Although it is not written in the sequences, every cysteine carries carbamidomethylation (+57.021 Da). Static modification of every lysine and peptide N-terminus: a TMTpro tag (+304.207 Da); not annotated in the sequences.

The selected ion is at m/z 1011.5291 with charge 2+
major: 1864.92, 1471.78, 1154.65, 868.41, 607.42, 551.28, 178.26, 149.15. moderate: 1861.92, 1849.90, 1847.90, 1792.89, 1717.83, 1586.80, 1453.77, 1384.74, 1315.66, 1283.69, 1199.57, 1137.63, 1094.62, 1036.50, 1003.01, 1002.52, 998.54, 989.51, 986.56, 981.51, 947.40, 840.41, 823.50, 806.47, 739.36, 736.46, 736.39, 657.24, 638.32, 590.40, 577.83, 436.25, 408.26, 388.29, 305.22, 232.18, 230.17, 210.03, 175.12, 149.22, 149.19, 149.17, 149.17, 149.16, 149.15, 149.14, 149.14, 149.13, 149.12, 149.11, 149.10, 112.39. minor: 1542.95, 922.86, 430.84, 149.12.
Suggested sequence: MDSTEPAYSEKR
Match confidence: very strong
Lower-ranked matches: none in contention
Calculated mass: 2021.0385 Da | Bonds covered: 10 of 11 | Observed mass: 2021.044 Da
Peak identities:
1154.65	y7
1471.78	y10
607.42	y2
551.28	b2
868.41	b5
736.39	y10(2+)
175.12	y1
436.25	b1
1137.63	y7-NH3
305.22	whole tag
1003.01	precursor-NH3(2+)
1586.80	y11
1283.69	y8
577.83	y7(2+)
739.36	b4
823.50	y4
1002.52	precursor-H2O(2+)
986.56	y5
408.26	a1
1036.50	b7
1453.77	y10-H2O
736.46	y3
638.32	b3
840.41	a5
590.40	y2-NH3
1199.57	b8
806.47	y4-NH3
1384.74	y9

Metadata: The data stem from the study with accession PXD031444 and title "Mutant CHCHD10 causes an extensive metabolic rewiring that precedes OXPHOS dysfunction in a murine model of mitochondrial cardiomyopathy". Source species: Mus musculus. Conditions of this sample: material: heart. The protein sample was treated with trypsin for digestion. Data were collected with HCD fragmentation on Orbitrap Fusion Lumos.